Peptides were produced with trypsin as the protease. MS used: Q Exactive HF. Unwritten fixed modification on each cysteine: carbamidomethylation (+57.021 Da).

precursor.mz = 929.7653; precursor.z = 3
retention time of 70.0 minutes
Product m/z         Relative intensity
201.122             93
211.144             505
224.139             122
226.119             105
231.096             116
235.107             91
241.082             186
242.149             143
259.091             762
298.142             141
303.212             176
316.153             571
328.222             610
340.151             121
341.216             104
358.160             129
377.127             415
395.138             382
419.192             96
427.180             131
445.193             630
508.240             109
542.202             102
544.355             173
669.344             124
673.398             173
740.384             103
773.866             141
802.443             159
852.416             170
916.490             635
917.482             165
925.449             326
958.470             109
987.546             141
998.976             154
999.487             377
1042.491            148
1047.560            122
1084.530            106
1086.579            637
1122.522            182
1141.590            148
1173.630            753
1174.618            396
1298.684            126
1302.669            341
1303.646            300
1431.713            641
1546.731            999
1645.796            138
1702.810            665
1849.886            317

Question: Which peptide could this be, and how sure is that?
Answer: SVEEVCSFFGVDEESGLNEEQIRK (confidence 99%)

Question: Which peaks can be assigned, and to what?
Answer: y2 +RK at 303.212; y4 +QI at 544.355; y5 +E at 673.398; y6 +E at 802.443; y7 +N at 916.490; y9 +GL at 1086.579; y10 +S at 1173.630; y11 +E at 1302.669; y12 +E at 1431.713; y13 +D at 1546.731; y13(2+) at 773.866; y14 +V at 1645.796; y15 +G at 1702.810; y16 +F at 1849.886; y16(2+) at 925.449; y17(2+) +F at 998.976; y18(2+) +S at 1042.491; y19(2+) +C at 1122.522; b3 +SVE at 316.153; b4 +E at 445.193; b3-H2O at 298.142; b4-H2O at 427.180; EE-CO internal at 231.096; SF internal at 235.107; EE-H2O internal at 241.082; QI internal at 242.149; EE internal at 259.091; VEE-H2O internal at 340.151; VEE internal at 358.160; CSF-H2O internal at 377.127; CSF internal at 395.138; FGVD internal at 419.192; CSFF internal at 542.202

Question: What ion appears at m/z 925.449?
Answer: Ion: y16(2+). m/z: 925.449. Corresponds to the last 16 residues (FGVDEESGLNEEQIRK), charge 2+.

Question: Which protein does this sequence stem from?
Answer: Cation-transporting P-type ATPase N-terminal domain-containing protein (DPMN_011763, A0A9D4S0C4), residues 8 to 31.

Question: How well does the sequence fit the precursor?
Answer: The expected m/z is 929.7641, making the error +1.3 ppm.

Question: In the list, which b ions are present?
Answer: b3 and b4.